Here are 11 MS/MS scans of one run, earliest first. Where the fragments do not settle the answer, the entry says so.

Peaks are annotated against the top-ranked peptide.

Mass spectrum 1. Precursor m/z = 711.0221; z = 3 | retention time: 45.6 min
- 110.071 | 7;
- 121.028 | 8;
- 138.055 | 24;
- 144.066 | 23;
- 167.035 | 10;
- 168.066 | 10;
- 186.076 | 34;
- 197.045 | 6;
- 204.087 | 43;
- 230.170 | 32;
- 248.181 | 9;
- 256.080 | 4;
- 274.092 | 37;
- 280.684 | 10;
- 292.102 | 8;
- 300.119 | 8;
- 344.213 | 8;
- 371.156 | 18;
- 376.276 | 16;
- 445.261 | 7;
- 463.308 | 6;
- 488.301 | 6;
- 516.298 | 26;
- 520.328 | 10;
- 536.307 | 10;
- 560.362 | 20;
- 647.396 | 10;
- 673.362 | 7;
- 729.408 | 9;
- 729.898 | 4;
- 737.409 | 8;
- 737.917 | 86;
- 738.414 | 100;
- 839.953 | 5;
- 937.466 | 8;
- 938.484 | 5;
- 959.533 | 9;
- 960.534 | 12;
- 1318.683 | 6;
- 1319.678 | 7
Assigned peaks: y1 +K(tmt) = 376.28, y2 +S = 463.31, y3 +P = 560.36, y3^2 = 280.68, y4 +S = 647.40, y7 +PTN = 959.53, b1 +(tmt)-N = 344.21, b2 +T = 445.26, b3 +A = 516.30, a3 = 488.30, ox HexNAc fragment = 138.06, ox HexNAc fragment = 144.07, ox HexNAc-2H2O = 168.07, ox HexNAc-H2O = 186.08, ox HexNAc = 204.09, ox NeuAc-H2O = 274.09, ox NeuAc = 292.10, Y0^2 = 737.92, whole tag = 230.17, Y0^2 isotope = 738.41
Peptide: (tmt)-NTAPTNSPSK(tmt), carrying O-linked sugar of composition HexNAc1Hex1NeuAc1 (+656.228 Da) at an undetermined site (90%)

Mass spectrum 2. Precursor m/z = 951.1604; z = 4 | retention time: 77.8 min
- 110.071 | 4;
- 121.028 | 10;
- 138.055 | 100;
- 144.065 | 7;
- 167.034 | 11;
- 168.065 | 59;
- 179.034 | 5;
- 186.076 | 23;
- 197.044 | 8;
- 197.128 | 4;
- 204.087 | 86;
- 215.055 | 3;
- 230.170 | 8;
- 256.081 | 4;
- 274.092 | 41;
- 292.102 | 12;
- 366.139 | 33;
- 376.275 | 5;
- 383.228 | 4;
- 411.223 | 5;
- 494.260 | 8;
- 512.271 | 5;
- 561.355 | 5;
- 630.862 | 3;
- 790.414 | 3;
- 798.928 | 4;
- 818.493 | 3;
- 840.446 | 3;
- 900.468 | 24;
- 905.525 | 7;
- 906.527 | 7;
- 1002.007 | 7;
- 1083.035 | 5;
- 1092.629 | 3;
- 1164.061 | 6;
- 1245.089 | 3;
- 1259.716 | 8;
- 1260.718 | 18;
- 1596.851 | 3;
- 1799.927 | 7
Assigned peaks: -
Peptide: no confident match

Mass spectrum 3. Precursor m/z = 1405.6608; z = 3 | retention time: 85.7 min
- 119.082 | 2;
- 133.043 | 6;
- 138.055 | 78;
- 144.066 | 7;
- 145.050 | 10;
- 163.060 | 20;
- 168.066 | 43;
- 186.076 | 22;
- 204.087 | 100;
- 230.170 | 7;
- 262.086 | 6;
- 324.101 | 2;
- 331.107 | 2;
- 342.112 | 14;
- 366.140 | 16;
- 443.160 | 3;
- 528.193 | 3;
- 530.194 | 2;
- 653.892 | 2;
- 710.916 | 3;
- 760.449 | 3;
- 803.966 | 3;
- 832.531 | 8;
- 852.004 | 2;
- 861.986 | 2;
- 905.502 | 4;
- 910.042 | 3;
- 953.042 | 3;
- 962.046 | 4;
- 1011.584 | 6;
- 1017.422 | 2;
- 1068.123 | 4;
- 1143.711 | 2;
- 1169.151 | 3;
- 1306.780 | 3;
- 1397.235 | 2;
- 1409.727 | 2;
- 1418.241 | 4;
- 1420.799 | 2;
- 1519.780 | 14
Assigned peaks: y2 +C(cam)Y = 342.11, y3 +T = 443.16, y4 +S = 530.19, y9 = 1017.42, b4 = 832.53, b7 +PTL = 1143.71, b8 +Y = 1306.78, b8^2 = 653.89, b9^2 +N = 710.92, b10^2 +V = 760.45, b11^2 +S = 803.97, b13^2 +LV = 910.04, y2-18 = 324.10, ox HexNAc fragment = 138.06, ox HexNAc fragment = 144.07, ox HexNAc-2H2O = 168.07, ox HexNAc-H2O = 186.08, ox HexNAc = 204.09, ox HexHexNAc = 366.14, ox Hex2HexNAc = 528.19, Y0^2 = 1418.24, Y1^2 = 1519.78, internal TC(cam) = 262.09, C(cam) immonium = 133.04, whole tag = 230.17
Peptide: (tmt)-STGK(tmt)PTLYN(HexNAc2Hex6)VSLVLSDTASTC(cam)Y selected as M+1 (90%)
Bonds covered: 10 of 21
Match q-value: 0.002
Protein match: Ig-like domain-containing protein (A0A8P0TLC0)
Position in protein: 105-126
Order taken from the database: S1-K4, P5-L7, L12-V13, L14-A18, C21-Y22

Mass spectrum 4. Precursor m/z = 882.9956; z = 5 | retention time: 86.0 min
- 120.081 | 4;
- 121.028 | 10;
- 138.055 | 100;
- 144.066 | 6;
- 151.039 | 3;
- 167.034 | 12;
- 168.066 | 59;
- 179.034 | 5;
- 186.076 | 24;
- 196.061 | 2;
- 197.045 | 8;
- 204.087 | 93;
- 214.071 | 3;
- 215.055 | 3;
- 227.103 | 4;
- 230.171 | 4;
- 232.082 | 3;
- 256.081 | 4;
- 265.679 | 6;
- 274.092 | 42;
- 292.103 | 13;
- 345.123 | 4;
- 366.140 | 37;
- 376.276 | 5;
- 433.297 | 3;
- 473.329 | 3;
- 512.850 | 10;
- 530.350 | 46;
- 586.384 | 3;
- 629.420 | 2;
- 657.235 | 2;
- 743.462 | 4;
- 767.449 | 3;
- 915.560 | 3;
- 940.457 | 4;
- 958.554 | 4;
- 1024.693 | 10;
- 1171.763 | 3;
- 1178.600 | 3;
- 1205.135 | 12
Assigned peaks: -
Peptide: not identified

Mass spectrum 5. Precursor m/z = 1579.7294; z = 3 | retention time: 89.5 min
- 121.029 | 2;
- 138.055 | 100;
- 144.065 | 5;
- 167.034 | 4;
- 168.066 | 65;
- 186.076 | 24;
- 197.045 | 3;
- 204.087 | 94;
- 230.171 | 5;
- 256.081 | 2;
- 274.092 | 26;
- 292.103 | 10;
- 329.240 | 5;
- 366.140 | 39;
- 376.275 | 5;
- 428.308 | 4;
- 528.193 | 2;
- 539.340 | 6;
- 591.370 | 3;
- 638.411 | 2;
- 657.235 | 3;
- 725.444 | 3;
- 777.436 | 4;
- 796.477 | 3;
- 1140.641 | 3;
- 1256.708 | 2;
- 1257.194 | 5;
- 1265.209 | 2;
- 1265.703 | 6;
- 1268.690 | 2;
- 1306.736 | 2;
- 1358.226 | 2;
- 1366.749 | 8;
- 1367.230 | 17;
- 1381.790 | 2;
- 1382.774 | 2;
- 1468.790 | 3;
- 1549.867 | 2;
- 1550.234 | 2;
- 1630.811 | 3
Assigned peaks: y1 +K(tmt) = 376.28, y2 +Y = 539.34, y3 +V = 638.41, y4 +S = 725.44, y5 +A = 796.48, y9 = 1140.64, y10 +Q = 1268.69, y11 +L = 1381.79, b1 +(tmt)-V = 329.24, b2 +V = 428.31, b3 +Y = 591.37, b5 +AD = 777.44, ox HexNAc fragment = 138.06, ox HexNAc fragment = 144.07, ox HexNAc-2H2O = 168.07, ox HexNAc-H2O = 186.08, ox HexNAc = 204.09, ox NeuAc-H2O = 274.09, ox NeuAc = 292.10, ox HexHexNAc = 366.14, ox Hex2HexNAc = 528.19, ox HexHexNAcNeuAc = 657.24, Y0^2 = 1265.21, Y1^2 = 1366.75, whole tag = 230.17, Y0^2 isotope = 1265.70
Peptide: (tmt)-VVYADNGTVLQGSTVASVYK(tmt) carrying about 2206 Da of N-glycan of unsettled composition, taking the precursor as the M+2 isotope peak (90%)

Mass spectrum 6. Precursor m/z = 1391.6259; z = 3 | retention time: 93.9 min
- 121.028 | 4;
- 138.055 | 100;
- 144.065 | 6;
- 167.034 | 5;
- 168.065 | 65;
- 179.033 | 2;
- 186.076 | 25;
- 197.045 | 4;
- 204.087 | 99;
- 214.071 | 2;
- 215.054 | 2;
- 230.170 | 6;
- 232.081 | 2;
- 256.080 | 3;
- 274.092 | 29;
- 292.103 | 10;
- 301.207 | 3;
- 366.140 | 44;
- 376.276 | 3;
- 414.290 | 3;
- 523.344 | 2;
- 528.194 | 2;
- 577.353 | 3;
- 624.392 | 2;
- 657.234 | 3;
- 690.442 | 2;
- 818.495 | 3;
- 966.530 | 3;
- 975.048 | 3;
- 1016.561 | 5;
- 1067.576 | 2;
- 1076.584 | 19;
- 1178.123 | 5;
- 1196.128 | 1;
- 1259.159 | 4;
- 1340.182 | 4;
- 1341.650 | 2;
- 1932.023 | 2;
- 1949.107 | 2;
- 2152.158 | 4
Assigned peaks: y1 +K(tmt) = 376.28, y2 +F = 523.34, y3 +T = 624.39, b1 +(tmt)-A = 301.21, b2 +L = 414.29, b3 +Y = 577.35, b4 +L = 690.44, b5 +Q = 818.50, ox HexNAc fragment = 138.06, ox HexNAc fragment = 144.07, ox HexNAc-2H2O = 168.07, ox HexNAc-H2O = 186.08, ox HexNAc = 204.09, ox HexHexNAc = 366.14, ox Hex2HexNAc = 528.19, Y0^2 = 975.05, Y1^2 = 1076.58, Y2^2 = 1178.12, Y3^2 = 1259.16, Y4^2 = 1340.18, Y1 = 2152.16, whole tag = 230.17
Peptide: (tmt)-ALYLQYTNETFK(tmt) with an N-glycan of about 2223 Da, composition not settled, taking the precursor as the M+1 isotope peak (90%)

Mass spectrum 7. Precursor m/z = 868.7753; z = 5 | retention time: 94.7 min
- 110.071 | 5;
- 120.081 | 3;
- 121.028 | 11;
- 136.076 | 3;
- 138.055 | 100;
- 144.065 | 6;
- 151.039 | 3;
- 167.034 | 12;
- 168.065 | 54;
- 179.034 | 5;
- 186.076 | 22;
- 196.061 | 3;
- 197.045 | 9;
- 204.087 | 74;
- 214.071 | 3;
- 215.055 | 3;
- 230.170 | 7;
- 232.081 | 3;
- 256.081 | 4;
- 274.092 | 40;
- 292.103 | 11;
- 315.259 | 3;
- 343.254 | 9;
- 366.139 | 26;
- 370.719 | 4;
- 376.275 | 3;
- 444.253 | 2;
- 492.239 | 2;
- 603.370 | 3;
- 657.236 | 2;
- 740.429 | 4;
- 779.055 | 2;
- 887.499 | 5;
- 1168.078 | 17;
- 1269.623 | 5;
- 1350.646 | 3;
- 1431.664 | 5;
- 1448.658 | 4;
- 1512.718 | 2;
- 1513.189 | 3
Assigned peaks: b1 +(tmt)-I = 343.25, b3 +PY = 603.37, b4 +H = 740.43, b4^2 = 370.72, b5 +F = 887.50, b5^2 = 444.25, a1 = 315.26, ox HexNAc fragment = 138.06, ox HexNAc fragment = 144.07, ox HexNAc-2H2O = 168.07, ox HexNAc-H2O = 186.08, ox HexNAc = 204.09, ox NeuAc-H2O = 274.09, ox NeuAc = 292.10, ox HexHexNAc = 366.14, ox HexHexNAcNeuAc = 657.24, Y1^3 = 779.06, Y1^2 = 1168.08, Y2^2 = 1269.62, Y3^2 = 1350.65, Y4^2 = 1431.66, H immonium = 110.07, F immonium = 120.08, Y immonium = 136.08, whole tag = 230.17
Peptide: (tmt)-IPYHFPIEFPEEDNR, glycosylated (about 2206 Da of glycan, composition uncertain), taking the precursor as the M+2 isotope peak (90%)

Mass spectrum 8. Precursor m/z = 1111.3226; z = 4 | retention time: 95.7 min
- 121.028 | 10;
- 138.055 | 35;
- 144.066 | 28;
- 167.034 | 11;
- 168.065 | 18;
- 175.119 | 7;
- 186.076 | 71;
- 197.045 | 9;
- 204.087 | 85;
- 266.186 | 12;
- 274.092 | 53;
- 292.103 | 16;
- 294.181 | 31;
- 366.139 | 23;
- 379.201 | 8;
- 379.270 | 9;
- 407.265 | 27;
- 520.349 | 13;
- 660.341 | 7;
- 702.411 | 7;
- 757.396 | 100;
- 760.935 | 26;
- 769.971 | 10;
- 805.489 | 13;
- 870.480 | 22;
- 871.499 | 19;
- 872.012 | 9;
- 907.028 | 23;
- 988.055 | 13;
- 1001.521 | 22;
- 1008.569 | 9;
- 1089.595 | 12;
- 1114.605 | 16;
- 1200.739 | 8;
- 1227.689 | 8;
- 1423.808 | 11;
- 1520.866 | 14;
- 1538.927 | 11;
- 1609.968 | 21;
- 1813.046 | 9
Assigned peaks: -
Peptide: no confident match

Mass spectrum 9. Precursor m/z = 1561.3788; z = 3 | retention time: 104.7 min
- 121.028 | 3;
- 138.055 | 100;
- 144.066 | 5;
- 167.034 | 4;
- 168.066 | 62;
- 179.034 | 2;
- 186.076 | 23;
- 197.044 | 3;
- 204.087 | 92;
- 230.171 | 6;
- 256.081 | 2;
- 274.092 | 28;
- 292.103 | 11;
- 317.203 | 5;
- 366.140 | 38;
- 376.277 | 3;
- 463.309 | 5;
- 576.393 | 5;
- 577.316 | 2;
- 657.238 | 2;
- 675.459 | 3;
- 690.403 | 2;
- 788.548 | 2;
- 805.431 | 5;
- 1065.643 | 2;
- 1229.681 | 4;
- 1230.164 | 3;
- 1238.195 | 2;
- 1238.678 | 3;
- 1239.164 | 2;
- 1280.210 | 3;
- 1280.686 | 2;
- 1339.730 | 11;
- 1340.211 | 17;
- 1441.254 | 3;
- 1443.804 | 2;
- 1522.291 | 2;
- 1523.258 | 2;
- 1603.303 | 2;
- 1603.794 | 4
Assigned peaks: y1 +K(tmt) = 376.28, y2 +S = 463.31, y3 +L = 576.39, y4 +V = 675.46, y5 +L = 788.55, y7 +NY = 1065.64, y10 +TNY = 1443.80, b1 +(tmt)-S = 317.20, b3 +PY = 577.32, b4 +I = 690.40, b5 +D = 805.43, ox HexNAc fragment = 138.06, ox HexNAc fragment = 144.07, ox HexNAc-2H2O = 168.07, ox HexNAc-H2O = 186.08, ox HexNAc = 204.09, ox NeuAc-H2O = 274.09, ox NeuAc = 292.10, ox HexHexNAc = 366.14, ox HexHexNAcNeuAc = 657.24, Y1^2 = 1339.73, Y2^2 = 1441.25, Y3^2 = 1522.29, Y4^2 = 1603.30, whole tag = 230.17, Y4^2 isotope = 1603.79
Peptide: (tmt)-SPYIDN(HexNAc4Hex5NeuAc2)ITNYNYLVLSK(tmt) selected as M+2 (90%)
Bonds covered: 11 of 16
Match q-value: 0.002
Order taken from the database: P2-Y3, N6-I7, T8-Y10, N11-Y12

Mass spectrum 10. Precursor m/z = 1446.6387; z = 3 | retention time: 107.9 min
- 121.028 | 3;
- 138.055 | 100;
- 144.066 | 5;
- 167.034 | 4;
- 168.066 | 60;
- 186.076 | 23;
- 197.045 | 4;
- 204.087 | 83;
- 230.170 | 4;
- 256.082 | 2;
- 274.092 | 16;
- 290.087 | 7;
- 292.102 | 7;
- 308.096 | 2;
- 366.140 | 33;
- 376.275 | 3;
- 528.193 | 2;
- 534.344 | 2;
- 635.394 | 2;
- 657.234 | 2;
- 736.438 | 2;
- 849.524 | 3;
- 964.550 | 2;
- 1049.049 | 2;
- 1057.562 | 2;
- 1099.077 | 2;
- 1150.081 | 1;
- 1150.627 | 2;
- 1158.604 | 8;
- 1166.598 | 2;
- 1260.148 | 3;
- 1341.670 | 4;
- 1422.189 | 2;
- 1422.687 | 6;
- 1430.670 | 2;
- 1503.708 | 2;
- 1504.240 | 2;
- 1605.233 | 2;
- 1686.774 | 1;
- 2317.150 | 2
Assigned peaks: y1 +K(tmt) = 376.28, y3 +GT = 534.34, y4 +T = 635.39, y5 +T = 736.44, y6 +L = 849.52, y7 +D = 964.55, y8 +W = 1150.63, ox HexNAc fragment = 138.06, ox HexNAc fragment = 144.07, ox HexNAc-2H2O = 168.07, ox HexNAc-H2O = 186.08, ox HexNAc = 204.09, ox HexHexNAc = 366.14, ox Hex2HexNAc = 528.19, Y1^2 = 1158.60, Y2^2 = 1260.15, Y4^2 = 1422.19, whole tag = 230.17, Y4^2 isotope = 1422.69
Peptide: (tmt)-GNQTWFWDLTTGTK(tmt), glycosylated (about 2223 Da of glycan, composition uncertain), taking the precursor as the M+2 isotope peak (90%)

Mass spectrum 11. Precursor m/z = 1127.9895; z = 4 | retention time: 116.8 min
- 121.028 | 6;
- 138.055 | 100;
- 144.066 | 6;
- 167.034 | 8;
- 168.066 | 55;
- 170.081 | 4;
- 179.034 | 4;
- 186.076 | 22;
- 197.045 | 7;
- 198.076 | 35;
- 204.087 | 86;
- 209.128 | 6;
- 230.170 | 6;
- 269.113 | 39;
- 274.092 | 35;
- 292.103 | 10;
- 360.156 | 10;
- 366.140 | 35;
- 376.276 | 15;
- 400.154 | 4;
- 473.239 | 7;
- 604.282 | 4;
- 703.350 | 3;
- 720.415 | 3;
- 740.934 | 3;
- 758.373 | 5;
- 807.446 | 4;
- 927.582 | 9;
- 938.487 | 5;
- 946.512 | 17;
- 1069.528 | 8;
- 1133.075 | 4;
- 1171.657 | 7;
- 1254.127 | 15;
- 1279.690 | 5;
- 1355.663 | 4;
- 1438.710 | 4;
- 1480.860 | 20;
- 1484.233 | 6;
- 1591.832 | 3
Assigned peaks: y1 +K(tmt) = 376.28, b4 = 720.42, b5 +S = 807.45, b6 +M = 938.49, b7 +M = 1069.53, ox HexNAc fragment = 138.06, ox HexNAc fragment = 144.07, ox HexNAc-2H2O = 168.07, ox HexNAc-H2O = 186.08, ox HexNAc = 204.09, ox NeuAc-H2O = 274.09, ox NeuAc = 292.10, ox HexHexNAc = 366.14, Y1^2 = 1254.13, Y2^2 = 1355.66, whole tag = 230.17
Peptide: (tmt)-ETLFSMMPGLN(HexNAc4Hex5NeuAc2)MTMDK(tmt) (90%)
Bonds covered: 5 of 15
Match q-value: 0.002
Protein match: Inter-alpha-trypsin inhibitor heavy chain 4 (ITIH4, A0A8C0M760)
Position in protein: 872-887
Order taken from the database: E1-F4, P8-D15

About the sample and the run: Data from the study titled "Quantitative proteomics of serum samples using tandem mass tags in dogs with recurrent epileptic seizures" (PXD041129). The sample originates from Canis lupus. Experimental condition: material: serum. The protease here was trypsin. The data come from Q Exactive.